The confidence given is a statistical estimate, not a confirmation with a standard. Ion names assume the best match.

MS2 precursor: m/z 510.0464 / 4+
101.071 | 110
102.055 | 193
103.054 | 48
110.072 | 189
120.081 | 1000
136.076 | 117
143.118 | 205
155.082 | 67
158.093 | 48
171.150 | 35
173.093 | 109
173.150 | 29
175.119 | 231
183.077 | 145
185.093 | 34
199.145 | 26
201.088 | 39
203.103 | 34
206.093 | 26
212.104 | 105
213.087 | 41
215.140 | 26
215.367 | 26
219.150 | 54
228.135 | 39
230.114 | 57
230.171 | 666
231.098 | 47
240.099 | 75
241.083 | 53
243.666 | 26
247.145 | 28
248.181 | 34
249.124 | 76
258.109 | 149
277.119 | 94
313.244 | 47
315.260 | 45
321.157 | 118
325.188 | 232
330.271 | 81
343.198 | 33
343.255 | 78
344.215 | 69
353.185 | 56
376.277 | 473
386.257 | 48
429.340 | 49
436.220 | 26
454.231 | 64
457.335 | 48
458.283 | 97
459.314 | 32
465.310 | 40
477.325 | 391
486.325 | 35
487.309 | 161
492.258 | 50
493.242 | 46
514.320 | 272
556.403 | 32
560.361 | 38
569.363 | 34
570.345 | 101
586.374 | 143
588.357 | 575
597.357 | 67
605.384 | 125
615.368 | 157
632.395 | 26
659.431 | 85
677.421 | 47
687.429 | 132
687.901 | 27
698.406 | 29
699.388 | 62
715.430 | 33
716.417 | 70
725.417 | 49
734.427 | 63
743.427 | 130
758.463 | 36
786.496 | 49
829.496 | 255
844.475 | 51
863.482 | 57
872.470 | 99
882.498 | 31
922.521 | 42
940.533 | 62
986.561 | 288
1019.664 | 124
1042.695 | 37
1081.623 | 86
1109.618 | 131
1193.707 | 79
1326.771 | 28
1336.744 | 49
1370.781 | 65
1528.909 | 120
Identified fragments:
* 101.07 = imm(Q)
* 102.06 = a1
* 120.08 = imm(F)
* 173.09 = a2
* 183.08 = b2-18
* 201.09 = b2
* 230.11 = a3
* 230.17 = cleaved tag
* 240.10 = b3-18
* 258.11 = b3
* 343.20 = int AGIT
* 353.19 = b4-18
* 376.28 = y1
* 454.23 = b5-18
* 459.31 = y2-18
* 477.33 = y2
* 556.40 = int K(tmt)VV
* 586.37 = int EK(tmt)V
* 588.36 = y3-17
* 605.38 = y3
* 687.43 = int TEK(tmt)V
* 716.42 = y4-18
* 734.43 = y4
* 863.48 = y5-18
* 940.53 = b7-18
Candidates:
1. EAGITEK(tmt)VVFEQTK(tmt) | fairly confident
Modified residues: a TMT 6/10/11-plex tag on K7 and a TMT 6/10/11-plex tag on K14
Formula: C86[13C]8H155N19[15N]2O28
Monoisotopic mass: 2036.1560 Da
Error: +0.3 ppm
Backbone bonds with an ion: 6 of 13
Observed mass: 2036.156 Da
Order not fixed by the main ion series: E1-A2, I4-F10

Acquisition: The sample was sourced from Homo sapiens. Sample conditions: strain: iPSC line with NKX2-1 GFP and SFTPC tdTomato reporters; material: iPSC-derived alveolar epithelial type 2 cells; genotype: doxycycline-inducible KRAS G12D in AAVS1; extract: whole proteome; tmt mix: doxycycline vs vehicle. Proteins were subjected to digestion with trypsin. Mass spectrometer: Q Exactive HF-X. Fragments with a clear isotope pattern were recalculated as singly charged ions.